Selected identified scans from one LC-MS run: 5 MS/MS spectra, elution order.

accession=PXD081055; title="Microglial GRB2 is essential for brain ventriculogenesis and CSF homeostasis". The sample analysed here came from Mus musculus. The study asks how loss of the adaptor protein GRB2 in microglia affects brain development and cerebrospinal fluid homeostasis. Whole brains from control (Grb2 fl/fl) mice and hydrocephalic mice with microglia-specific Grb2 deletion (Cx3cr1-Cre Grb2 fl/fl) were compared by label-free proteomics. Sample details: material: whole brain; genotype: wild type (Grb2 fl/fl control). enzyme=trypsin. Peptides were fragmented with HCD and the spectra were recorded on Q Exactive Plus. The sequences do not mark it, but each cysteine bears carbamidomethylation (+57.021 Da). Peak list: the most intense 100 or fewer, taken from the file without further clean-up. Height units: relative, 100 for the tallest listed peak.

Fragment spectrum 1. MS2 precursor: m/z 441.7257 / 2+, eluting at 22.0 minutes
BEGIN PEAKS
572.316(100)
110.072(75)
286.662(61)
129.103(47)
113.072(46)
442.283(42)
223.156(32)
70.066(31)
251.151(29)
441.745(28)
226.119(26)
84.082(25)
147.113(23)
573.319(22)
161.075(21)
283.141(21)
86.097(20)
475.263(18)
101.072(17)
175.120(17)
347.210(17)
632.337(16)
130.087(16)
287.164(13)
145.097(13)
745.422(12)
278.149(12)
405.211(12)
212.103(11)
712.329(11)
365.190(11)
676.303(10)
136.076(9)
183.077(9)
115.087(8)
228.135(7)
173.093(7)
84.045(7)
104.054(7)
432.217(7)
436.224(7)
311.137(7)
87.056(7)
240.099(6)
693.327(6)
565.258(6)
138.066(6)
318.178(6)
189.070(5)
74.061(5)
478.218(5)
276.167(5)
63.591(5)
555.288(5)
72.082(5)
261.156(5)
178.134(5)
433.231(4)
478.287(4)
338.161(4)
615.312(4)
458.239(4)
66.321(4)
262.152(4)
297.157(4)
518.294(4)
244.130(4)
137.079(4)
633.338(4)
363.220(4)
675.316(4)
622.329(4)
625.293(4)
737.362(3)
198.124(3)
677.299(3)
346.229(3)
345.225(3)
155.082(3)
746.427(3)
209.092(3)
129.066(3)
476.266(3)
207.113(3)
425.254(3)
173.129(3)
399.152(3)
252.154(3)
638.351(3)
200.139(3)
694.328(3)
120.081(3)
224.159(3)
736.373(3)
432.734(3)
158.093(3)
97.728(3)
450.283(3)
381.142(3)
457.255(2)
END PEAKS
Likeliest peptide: (pyro)-QAGAPQATR (prob. 99%)
Modifications: cyclisation to pyroglutamate on the N-terminus
Share of listed intensity explained: 36%
Fragment assignments: 70.066 (Imm-P), 74.061 (Imm-T), 84.045 (a1+), 101.072 (Imm-Q), 155.082 (a2+), 158.093 (y1-NH3+), 175.120 (y1+), 183.077 (b2+), 212.103 (a3+), 226.119 (internal-GAP), 240.099 (b3+), 276.167 (y2+), 278.149 (y5-NH3++), 283.141 (a4+), 286.662 (y5++), 287.164 (y5++ 13C), 297.157 (internal-APQ), 311.137 (b4+), 457.255 (y4-H2O+), 458.239 (y4-NH3+), 475.263 (y4+), 476.266 (y4+ 13C), 555.288 (y5-NH3+), 572.316 (y5+), 573.319 (y5+ 13C)
Apparently also in the isolation window: HLNLSGNK (2+), giving 147.113 (y1+), 251.151 (b2+), 261.156 (y2+), 318.178 (y3+), 405.211 (y4+), 518.294 (y5+), 622.329 (b6+), 632.337 (y6+), 736.373 (b7+), 745.422 (y7+)

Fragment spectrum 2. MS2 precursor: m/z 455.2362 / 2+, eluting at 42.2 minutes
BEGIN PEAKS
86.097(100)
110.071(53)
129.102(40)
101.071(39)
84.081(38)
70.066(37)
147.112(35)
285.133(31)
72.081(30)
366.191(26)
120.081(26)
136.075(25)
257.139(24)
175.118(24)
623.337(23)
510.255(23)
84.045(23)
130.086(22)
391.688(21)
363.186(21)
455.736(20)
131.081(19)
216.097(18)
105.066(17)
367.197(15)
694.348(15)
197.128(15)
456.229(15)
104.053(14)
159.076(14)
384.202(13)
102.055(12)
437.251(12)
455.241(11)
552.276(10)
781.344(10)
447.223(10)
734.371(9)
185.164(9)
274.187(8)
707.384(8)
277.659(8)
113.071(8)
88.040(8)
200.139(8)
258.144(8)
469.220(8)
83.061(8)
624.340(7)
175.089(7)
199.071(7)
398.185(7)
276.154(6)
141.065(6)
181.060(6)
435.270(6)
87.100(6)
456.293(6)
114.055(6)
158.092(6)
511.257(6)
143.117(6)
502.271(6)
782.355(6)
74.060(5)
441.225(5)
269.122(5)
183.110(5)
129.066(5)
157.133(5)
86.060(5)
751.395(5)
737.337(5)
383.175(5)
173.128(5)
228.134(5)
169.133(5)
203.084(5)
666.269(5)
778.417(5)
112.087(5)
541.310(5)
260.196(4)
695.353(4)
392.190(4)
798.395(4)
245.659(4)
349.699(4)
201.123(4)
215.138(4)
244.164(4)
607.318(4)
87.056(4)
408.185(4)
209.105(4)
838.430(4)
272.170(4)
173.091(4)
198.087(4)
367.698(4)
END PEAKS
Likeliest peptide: ASQLFSEK (prob. 99%)
Modifications: none
Share of listed intensity explained: 40%
Fragment assignments: 84.045 (Imm-E-H2O), 84.081 (Imm-K-NH3), 86.097 (Imm-L/I), 87.100 (Imm-L/I 13C), 101.071 (Imm-Q), 102.055 (Imm-E), 120.081 (Imm-F), 129.102 (y1-H2O+), 130.086 (y1-NH3+), 131.081 (a2+), 141.065 (b2-H2O+), 147.112 (y1+), 159.076 (b2+), 258.144 (y2-H2O+), 269.122 (b3-H2O+), 276.154 (y2+), 363.186 (y3+), 510.255 (y4+), 511.257 (y4+ 13C), 623.337 (y5+), 624.340 (y5+ 13C), 734.371 (y6-NH3+), 751.395 (y6+), 838.430 (y7+)

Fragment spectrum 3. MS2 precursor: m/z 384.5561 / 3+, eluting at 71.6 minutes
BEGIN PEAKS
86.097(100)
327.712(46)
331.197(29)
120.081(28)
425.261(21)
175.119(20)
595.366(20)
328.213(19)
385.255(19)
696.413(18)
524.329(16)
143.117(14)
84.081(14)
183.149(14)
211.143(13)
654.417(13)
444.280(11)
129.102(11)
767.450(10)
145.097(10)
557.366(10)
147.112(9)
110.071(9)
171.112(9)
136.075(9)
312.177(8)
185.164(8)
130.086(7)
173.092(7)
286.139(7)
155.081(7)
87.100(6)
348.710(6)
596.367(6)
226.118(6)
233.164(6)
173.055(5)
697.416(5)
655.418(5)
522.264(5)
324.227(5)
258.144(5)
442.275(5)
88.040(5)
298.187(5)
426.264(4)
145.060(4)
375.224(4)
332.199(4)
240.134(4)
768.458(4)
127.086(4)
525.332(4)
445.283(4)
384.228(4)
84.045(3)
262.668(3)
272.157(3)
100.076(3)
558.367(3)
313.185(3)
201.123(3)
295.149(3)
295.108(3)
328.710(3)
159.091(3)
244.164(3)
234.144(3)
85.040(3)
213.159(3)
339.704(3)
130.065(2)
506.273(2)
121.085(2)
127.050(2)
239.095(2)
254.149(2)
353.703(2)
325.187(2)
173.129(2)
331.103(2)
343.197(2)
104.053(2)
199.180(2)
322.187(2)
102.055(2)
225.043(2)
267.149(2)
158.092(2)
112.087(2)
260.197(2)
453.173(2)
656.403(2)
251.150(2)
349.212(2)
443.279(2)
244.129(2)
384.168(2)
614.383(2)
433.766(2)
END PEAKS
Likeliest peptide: DGLVATAVLHR (prob. 99%)
Modifications: none
Share of listed intensity explained: 51%
Fragment assignments: 86.097 (Imm-L/I), 87.100 (Imm-L/I 13C), 88.040 (a1+), 110.071 (Imm-H), 112.087 (Imm-R-NH3), 143.117 (internal-GL-CO), 145.060 (a2+), 145.097 (internal-AT-CO), 155.081 (internal-AT-H2O), 158.092 (y1-NH3+), 171.112 (internal-GL), 173.055 (b2+), 173.092 (internal-AT), 175.119 (y1+), 185.164 (internal-LV-CO), 213.159 (internal-LV), 226.118 (internal-ATA-H2O), 244.129 (internal-ATA), 251.150 (internal-LH), 254.149 (internal-VAT-H2O), 258.144 (a3+), 262.668 (y4++), 272.157 (internal-VAT), 286.139 (b3+), 295.149 (y2-NH3+), 298.187 (y5++), 312.177 (y2+), 339.704 (y6-H2O++), 343.197 (internal-VATA), 348.710 (y6++), 349.212 (y6++ 13C), 375.224 (y7-H2O++), 425.261 (y3+), 426.264 (y3+ 13C), 433.766 (y8++), 524.329 (y4+), 525.332 (y4+ 13C), 595.366 (y5+), 596.367 (y5+ 13C), 696.413 (y6+), 697.416 (y6+ 13C), 767.450 (y7+), 768.458 (y7+ 13C)

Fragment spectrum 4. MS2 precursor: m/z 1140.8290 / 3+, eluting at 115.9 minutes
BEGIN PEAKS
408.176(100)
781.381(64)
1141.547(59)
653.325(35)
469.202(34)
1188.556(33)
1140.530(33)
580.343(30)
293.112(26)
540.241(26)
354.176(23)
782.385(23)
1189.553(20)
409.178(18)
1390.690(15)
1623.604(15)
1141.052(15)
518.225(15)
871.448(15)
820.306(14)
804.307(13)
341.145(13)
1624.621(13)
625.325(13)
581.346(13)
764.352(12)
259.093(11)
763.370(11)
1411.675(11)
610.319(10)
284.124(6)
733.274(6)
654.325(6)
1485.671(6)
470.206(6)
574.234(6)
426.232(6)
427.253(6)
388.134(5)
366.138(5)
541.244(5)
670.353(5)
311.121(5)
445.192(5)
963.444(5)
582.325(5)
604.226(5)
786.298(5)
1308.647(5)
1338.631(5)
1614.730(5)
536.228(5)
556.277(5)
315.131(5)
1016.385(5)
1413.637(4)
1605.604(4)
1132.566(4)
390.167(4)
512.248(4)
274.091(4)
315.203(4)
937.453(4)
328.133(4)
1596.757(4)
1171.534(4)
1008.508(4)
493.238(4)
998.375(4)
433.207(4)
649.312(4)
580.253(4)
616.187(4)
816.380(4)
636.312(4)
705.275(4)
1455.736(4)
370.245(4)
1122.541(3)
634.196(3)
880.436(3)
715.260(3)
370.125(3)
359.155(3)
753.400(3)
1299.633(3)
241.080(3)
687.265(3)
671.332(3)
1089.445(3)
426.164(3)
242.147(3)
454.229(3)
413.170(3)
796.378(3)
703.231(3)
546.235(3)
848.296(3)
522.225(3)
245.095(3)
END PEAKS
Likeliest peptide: SVEEEMDPM(ox)TEEEAPDAGLGVPQQDAIQPEY (prob. 90%)
Modifications: oxidation on M9
Share of listed intensity explained: 47%
Fragment assignments: 284.124 (internal-APD), 293.112 (y2-H2O+), 311.121 (y2+), 315.131 (internal-QDA), 341.145 (internal-PDAG), 354.176 (internal-PQQ), 370.125 (internal-EEE-H2O), 388.134 (internal-EEE), 390.167 (y3-H2O+), 408.176 (y3+), 409.178 (y3+ 13C), 445.192 (b4+), 454.229 (internal-PDAGL), 469.202 (internal-PQQD), 470.206 (internal-PQQD 13C), 518.225 (y4-H2O+), 536.228 (y4+), 540.241 (internal-PQQDA), 541.244 (internal-PQQDA 13C), 574.234 (b5+), 604.226 (internal-PM(ox)TEE), 649.312 (y5+), 653.325 (internal-PQQDAI), 654.325 (internal-PQQDAI 13C), 687.265 (b6-H2O+), 705.275 (b6+), 733.274 (internal-PM(ox)TEEE), 820.306 (b7+), 963.444 (y8+), 1171.534 (y10-NH3+), 1188.556 (y10+), 1189.553 (y10+ 13C), 1605.604 (b14-H2O+), 1623.604 (b14+), 1624.621 (b14+ 13C)

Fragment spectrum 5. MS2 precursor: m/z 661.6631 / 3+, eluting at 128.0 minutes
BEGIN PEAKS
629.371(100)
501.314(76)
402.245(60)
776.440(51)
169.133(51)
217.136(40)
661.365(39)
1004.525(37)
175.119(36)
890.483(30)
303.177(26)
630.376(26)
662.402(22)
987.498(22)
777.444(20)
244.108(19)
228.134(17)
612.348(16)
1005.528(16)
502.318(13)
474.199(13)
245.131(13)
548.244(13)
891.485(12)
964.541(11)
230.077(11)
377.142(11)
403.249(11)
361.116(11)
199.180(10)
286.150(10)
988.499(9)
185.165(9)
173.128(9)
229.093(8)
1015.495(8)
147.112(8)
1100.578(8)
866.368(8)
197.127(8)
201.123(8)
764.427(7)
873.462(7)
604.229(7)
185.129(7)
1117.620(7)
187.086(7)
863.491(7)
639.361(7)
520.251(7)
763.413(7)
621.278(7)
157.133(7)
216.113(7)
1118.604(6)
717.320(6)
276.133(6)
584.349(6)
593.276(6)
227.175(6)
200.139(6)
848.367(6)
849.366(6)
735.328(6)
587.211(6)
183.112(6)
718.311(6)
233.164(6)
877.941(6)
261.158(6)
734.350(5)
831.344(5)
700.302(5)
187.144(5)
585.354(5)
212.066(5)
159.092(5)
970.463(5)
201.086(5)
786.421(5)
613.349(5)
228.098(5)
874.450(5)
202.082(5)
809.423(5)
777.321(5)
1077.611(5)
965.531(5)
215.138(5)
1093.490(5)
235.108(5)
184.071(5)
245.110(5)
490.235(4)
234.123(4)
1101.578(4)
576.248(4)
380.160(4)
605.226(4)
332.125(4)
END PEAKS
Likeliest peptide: LMNDFSSALNNFQVVQR (prob. 99%)
Modifications: none
Share of listed intensity explained: 62%
Fragment assignments: 157.133 (internal-AL-CO), 175.119 (y1+), 185.129 (internal-AL), 200.139 (internal-LN-CO), 202.082 (internal-ND-CO), 217.136 (a2+), 228.134 (internal-LN), 229.093 (internal-NN), 230.077 (internal-ND), 235.108 (internal-FS), 245.131 (b2+), 276.133 (internal-FQ), 286.150 (y2-NH3+), 303.177 (y2+), 361.116 (internal-MND), 377.142 (internal-NDF), 402.245 (y3+), 403.249 (y3+ 13C), 474.199 (b4+), 501.314 (y4+), 502.318 (y4+ 13C), 612.348 (y5-NH3+), 613.349 (y5-NH3+ 13C), 629.371 (y5+), 630.376 (y5+ 13C), 776.440 (y6+), 777.321 (b7-H2O+), 777.444 (y6+ 13C), 848.367 (b8-H2O+), 849.366 (b8-H2O+ 13C), 866.368 (b8+), 873.462 (y7-NH3+), 890.483 (y7+), 891.485 (y7+ 13C), 987.498 (y8-NH3+), 988.499 (y8-NH3+ 13C), 1004.525 (y8+), 1005.528 (y8+ 13C), 1093.490 (b10+), 1100.578 (y9-NH3+), 1101.578 (y9-NH3+ 13C)